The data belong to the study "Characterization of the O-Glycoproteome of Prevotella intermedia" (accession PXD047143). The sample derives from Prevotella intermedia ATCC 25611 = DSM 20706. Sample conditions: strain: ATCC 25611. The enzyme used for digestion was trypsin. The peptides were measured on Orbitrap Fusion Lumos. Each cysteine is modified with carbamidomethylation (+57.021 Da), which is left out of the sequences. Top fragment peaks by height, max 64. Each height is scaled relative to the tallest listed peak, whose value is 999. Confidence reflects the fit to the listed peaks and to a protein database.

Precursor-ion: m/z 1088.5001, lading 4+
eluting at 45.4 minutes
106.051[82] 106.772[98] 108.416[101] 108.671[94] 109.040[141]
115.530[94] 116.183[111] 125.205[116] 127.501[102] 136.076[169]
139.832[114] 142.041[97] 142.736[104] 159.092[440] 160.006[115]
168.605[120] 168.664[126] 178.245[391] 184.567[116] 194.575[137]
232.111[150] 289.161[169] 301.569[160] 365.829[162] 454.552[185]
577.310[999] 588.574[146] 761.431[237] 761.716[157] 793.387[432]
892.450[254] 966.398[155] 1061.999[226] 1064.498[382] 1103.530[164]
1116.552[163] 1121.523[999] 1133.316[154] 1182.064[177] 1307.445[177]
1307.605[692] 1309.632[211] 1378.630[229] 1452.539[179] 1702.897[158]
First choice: LPLSHNVPMDEMMKIIDNAVMNGYCVAWGGDVSEPGFTR, probability 0.60
Precursor neutral mass: 4349.971 Da
Fragment annotation:
136.076  immonium Y
159.092  immonium W
289.161  y5^2
577.310  y5
761.431  b7
793.387  y7
892.450  y8
1064.498  y10
1103.530  y11-H2O
1116.552  b20-NH3^2
1121.523  y11
1182.064  b21-NH3^2
1307.605  y12
1378.630  y13